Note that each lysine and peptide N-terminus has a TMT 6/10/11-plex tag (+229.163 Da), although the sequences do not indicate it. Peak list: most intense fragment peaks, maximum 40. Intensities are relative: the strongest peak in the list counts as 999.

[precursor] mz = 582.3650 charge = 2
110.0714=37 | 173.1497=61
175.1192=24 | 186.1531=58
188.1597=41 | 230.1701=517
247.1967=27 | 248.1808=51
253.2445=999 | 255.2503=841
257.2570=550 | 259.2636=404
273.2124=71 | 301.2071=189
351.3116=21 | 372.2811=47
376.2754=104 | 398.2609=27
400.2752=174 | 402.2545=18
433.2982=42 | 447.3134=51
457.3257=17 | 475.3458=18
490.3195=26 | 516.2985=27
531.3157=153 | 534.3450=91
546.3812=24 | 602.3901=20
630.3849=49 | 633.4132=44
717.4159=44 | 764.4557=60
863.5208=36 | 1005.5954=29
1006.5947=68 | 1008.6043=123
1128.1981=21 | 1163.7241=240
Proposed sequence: AVMVSAK 99%
Modified residues: only the fixed ones
Elemental formula: C46[13C]8H96N10[15N]2O13S
Monoisotopic mass: 1162.7150 Da
Explained intensity: 35%
Bond coverage: 6 of 6
Observed mass: 1162.715 Da
Order not shown by the fragments: none
Identified fragments: 230.1701 is tag ion | 273.2124 is a1+ | 301.2071 is b1+ | 372.2811 is a2+ | 376.2754 is y1+ | 400.2752 is b2+ | 447.3134 is y2+ | 531.3157 is b3+ | 534.3450 is y3+ | 602.3901 is a4+ | 630.3849 is b4+ | 633.4132 is y4+ | 717.4159 is b5+ | 764.4557 is y5+ | 863.5208 is y6+ | 1163.7241 is parent+

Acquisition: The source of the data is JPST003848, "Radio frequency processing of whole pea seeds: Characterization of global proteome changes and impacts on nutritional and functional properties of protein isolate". The biological material was derived from Lathyrus oleraceus subsp. oleraceus. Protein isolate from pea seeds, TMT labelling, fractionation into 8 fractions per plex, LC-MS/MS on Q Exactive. Recorded for this sample: material: seed protein isolate. Proteolysis: trypsin. Spectra from Q Exactive.